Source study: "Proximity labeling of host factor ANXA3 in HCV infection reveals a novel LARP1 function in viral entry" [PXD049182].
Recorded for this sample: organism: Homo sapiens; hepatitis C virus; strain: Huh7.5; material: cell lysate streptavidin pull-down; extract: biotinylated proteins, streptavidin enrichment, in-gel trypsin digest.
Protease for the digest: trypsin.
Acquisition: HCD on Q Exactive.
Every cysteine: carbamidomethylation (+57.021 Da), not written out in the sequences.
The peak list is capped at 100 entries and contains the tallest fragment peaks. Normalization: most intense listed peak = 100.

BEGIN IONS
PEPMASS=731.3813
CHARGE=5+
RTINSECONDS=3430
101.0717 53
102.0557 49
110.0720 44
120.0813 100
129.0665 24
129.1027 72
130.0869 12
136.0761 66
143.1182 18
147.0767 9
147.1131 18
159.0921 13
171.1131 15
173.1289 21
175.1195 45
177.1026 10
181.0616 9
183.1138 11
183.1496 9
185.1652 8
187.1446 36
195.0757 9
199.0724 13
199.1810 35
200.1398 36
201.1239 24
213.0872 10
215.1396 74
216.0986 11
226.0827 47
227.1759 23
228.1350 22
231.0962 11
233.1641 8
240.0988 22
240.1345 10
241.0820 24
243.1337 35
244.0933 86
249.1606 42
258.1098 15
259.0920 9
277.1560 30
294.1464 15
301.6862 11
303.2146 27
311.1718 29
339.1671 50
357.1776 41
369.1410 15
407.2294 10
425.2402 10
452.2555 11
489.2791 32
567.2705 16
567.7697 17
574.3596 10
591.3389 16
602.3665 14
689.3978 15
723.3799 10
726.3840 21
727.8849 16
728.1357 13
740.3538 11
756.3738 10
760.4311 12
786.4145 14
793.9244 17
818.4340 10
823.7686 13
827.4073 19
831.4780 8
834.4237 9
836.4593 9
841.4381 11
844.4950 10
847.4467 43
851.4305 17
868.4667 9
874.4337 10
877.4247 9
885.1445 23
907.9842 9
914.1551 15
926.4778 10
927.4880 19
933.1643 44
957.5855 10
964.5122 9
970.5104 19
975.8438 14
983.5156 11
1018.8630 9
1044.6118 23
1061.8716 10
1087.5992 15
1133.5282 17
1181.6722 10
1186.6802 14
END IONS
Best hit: ENLLEEQGSIALRQEQIDNQYHSLLELGEKR (confidence 0.99)
Modified residues: none
Molecular formula: C156H254N46O55
Calculated monoisotopic mass: 3651.8493 Da
Error: +5.7 ppm
Share of listed intensity explained: 41%
Bonds covered: 21 of 30
Protein match: Isoform 3 of Spectrin alpha chain, non-erythrocytic 1 (SPTAN1, Q13813-3)
Location: 1033-1063
Neutral mass: 3651.870 Da
Order not shown by the fragments: E1-N2, L12-Q16, N19-Y21, L25-E26, G28-E29
Annotated peaks: 101.0717 = imm(Q), 102.0557 = a(1), 110.0720 = imm(H), 136.0761 = imm(Y), 175.1195 = y(1), 216.0986 = a(2), 226.0827 = b(2)-H2O, 244.0933 = b(2), 301.6862 = y(5)++, 303.2146 = y(2), 339.1671 = b(3)-H2O, 357.1776 = b(3), 452.2555 = b(4)-H2O, 489.2791 = y(4), 591.3389 = y(10)++, 602.3665 = y(5), 727.8849 = y(12)-H2O++, 793.9244 = y(13)++, 823.7686 = y(20)+++, 844.4950 = y(7), 847.4467 = y(21)+++, 851.4305 = y(14)++, 885.1445 = y(22)+++, 907.9842 = y(15)++, 914.1551 = y(23)+++, 933.1643 = y(24)+++, 957.5855 = y(8), 975.8438 = y(25)+++, 1018.8630 = y(26)+++, 1044.6118 = y(9), 1061.8716 = y(27)+++, 1181.6722 = y(10)